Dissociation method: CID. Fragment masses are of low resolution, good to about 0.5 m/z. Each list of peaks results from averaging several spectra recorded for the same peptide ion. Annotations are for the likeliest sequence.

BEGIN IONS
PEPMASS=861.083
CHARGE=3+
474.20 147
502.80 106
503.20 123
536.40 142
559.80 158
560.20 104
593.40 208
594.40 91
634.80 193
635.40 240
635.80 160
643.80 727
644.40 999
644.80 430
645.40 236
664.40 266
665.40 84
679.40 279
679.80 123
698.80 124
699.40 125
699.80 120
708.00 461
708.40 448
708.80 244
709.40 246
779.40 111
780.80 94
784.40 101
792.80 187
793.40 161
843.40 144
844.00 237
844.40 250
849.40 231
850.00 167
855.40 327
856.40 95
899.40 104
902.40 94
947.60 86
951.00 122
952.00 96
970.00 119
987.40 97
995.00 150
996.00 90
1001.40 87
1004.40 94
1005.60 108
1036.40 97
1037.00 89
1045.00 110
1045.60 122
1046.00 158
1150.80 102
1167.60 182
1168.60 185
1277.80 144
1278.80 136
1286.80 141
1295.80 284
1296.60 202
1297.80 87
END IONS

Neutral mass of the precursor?
2580.227 Da, from (m/z − 1.00728) × 3.

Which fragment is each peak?
536.40 y4
593.40 y5 +G
664.40 y6 +A
779.40 y7 +D
947.60 y9 +PA
1004.40 y10 +G
502.80 y10²⁺
559.80 y11²⁺ +N
643.80 y13²⁺ +PA
679.40 y14²⁺ +A
708.00 y15²⁺ +G
843.40 y18²⁺ +TGL
1045.00 y22²⁺
1167.60 b11
995.00 b21²⁺
855.40 p-H2O³⁺
594.40 y5 iso1
665.40 y6 iso1

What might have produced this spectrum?
TFMLSTSQTGLGAPANGPADAGPYTR
Chance of being right: 99%